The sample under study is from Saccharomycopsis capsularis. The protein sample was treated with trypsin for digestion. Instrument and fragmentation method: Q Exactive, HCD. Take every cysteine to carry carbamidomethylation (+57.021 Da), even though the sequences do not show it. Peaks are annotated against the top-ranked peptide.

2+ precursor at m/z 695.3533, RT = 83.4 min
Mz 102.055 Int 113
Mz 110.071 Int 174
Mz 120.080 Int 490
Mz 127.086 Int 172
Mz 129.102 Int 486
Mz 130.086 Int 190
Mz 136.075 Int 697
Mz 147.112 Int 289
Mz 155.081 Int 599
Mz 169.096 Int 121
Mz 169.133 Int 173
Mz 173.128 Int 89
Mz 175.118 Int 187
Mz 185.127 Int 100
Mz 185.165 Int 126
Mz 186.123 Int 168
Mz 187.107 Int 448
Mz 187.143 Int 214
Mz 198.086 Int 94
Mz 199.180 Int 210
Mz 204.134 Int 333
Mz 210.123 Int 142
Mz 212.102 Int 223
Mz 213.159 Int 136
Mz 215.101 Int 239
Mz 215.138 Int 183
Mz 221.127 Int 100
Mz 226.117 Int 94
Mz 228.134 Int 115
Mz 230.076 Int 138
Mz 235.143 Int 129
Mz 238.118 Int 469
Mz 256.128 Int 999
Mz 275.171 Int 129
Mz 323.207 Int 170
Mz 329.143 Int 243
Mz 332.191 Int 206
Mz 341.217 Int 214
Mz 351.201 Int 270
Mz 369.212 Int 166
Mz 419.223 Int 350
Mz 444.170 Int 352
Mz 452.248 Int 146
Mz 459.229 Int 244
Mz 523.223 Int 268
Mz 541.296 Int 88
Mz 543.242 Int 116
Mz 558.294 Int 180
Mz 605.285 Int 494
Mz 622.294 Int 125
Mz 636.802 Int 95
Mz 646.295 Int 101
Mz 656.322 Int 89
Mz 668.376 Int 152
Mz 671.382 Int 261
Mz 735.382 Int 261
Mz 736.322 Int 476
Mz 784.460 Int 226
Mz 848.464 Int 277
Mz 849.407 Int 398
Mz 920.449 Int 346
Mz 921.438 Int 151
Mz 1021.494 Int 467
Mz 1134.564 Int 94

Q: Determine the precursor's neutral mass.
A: With 1.00728 as the proton mass, (m/z − 1.00728) × 2 = 1388.692 Da.

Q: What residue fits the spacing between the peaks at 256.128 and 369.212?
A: The residue matching the gap of 113.084 is leucine or isoleucine (L/I), residue mass 113.084.

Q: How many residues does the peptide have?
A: The peptide has 15 residues.

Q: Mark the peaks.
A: y1+ (147.112); y2+ (204.134); y3+ (275.171); y4+ (332.191); y5+ (419.223); y7+ (605.285); y8+ (736.322); y9+ (849.407); y10+ (920.449); y11+ (1021.494); b2+ (155.081); b3+ (256.128); b4+ (369.212); b6+ (541.296); y1-H2O+ (129.102); y1-NH3+ (130.086); y2-H2O+ (186.123); y2-NH3+ (187.107); b3-H2O+ (238.118); b4-H2O+ (351.201); b5-H2O+ (452.248); a2+ (127.086); a3+ (228.134); a4+ (341.217); internal AL (185.127); internal TL-CO (187.143); internal TL (215.138); imm(E) (102.055)

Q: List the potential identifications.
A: PGTLTALMGESGAGK
How sure: 99%

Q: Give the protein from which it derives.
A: ABC transporter domain-containing protein (DASC09_008420, A0AAV5QFT4, Saccharomycopsis crataegensis), residues 877 to 891; number of other genes with the same peptide: 3.

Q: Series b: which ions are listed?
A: b2, b3, b4 and b6.

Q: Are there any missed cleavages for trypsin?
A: No missed sites.